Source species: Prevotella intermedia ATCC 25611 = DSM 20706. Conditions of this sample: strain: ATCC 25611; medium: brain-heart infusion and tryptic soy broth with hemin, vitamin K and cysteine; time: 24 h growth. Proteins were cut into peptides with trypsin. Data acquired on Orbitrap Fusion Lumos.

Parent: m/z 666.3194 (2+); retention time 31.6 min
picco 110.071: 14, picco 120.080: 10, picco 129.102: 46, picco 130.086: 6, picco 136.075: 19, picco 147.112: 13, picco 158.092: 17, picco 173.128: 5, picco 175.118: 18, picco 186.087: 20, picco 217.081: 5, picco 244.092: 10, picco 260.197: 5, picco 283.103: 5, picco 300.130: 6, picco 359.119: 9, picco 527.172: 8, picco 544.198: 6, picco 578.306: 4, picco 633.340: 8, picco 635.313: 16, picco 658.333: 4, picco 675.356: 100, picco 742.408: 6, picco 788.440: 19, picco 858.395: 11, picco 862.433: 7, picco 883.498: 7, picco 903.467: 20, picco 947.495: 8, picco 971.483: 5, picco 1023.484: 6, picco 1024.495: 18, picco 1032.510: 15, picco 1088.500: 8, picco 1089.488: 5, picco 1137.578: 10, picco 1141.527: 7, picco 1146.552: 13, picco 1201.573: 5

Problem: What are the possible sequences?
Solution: NANEDIPANFAR, probability 0.99

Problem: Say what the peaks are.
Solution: 120.08 imm F | 158.09 a2+ | 175.12 y1+ | 186.09 b2+ | 244.09 int NE | 283.10 b3-NH3+ | 300.13 b3+ | 359.12 int NED | 527.17 b5-NH3+ | 544.20 b5+ | 578.31 y5+ | 658.33 y6-NH3+ | 675.36 y6+ | 788.44 y7+ | 903.47 y8+ | 1032.51 y9+ | 1146.55 y10+

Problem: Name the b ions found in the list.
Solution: b2, b3 and b5.